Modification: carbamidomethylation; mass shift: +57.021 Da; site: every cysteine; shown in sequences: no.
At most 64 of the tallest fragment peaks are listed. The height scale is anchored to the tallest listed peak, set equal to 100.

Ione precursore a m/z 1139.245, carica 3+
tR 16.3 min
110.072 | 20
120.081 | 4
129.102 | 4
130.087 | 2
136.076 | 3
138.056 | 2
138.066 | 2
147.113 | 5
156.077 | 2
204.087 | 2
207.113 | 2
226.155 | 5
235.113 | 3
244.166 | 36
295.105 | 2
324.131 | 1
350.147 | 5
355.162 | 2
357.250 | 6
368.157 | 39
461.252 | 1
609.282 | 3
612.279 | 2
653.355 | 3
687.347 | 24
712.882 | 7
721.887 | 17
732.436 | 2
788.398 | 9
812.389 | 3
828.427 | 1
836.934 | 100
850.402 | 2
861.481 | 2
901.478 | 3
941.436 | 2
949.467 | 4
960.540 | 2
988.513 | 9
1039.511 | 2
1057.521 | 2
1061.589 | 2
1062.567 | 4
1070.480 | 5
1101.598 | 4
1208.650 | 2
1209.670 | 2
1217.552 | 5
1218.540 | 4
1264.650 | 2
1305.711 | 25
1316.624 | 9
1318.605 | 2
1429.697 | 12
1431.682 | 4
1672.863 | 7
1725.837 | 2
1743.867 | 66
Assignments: 147.113 (y(1) +K), 461.252 (y(3) +QW), 687.347 (y(5) +PE), 788.398 (y(6) +T), 901.478 (y(7) +L), 988.513 (y(8) +S), 1101.598 (y(9) +L), 1264.650 (y(10) +Y), 1743.867 (y(15)), 1672.863 (b(16)), 836.934 (b(16) 2+), 129.102 (y(1)-H2O), 130.087 (y(1)-NH3), 1725.837 (y(15)-H2O), 120.081 (b(3)-H2O 2+), 828.427 (b(16)-NH3 2+), 355.162 (internal PEQ), 136.076 (immonium Y)
Assignment: KAGVETTTPSKQSN[Deamidated]NKYAASSYLSLTPEQWK, probability 0.40 / KAGVETTTPSKQ[Deamidated]SNNKYAASSYLSLTPEQWK, probability 0.30 / KAGVETTTPSKQSNNKYAASSYLSLTPEQWK as its M+1 isotope, probability 0.10 / KAGVETTTPSKQSNN[Deamidated]KYAASSYLSLTPEQWK, probability 0.10

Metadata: Taxonomy: Homo sapiens. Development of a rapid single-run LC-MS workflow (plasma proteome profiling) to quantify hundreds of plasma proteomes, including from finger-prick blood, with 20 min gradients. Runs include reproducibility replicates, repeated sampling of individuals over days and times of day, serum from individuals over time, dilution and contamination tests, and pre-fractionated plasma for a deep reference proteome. Fragmentation mode: HCD.